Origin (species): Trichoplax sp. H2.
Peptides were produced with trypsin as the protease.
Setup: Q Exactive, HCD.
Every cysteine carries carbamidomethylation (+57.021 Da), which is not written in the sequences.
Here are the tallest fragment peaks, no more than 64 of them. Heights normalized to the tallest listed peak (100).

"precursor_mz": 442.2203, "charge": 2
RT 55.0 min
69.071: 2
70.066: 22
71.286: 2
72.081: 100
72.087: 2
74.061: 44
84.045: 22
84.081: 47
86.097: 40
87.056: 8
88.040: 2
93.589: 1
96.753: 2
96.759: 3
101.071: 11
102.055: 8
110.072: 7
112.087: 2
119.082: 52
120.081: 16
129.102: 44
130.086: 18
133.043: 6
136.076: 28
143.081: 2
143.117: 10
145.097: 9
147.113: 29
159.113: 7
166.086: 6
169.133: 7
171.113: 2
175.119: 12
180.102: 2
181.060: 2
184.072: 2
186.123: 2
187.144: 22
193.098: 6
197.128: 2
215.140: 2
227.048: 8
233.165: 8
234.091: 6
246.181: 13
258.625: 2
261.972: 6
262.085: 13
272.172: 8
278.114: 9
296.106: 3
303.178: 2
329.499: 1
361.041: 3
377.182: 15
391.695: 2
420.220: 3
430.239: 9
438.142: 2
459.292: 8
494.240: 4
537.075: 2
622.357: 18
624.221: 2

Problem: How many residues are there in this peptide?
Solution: 7 residues.

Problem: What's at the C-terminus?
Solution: Lysine (K)

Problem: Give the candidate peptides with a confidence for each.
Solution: TCYNVVK (very high, 98%)

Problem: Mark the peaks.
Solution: 72.081 Imm-V, 84.081 Imm-K-17, 129.102 y1-18, 74.061 a1, 147.113 y1, 136.076 Imm-Y, 130.086 y1-17, 622.357 y5, 377.182 internal-YNV, 262.085 b2, 246.181 y2, 459.292 y4, 87.056 Imm-N, 133.043 Imm-C(cam), 234.091 a2, 391.695 y6^2, 438.142 internal-CYN

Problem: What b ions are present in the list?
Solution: b2.

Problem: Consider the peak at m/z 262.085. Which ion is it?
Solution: Identity of m/z 262.085: b2 - the first 2 residues (TC), charge 1+.

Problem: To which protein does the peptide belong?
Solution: Tetraspanin (TRIADDRAFT_63235, B3RQ35, Trichoplax adhaerens), residues 150 to 156.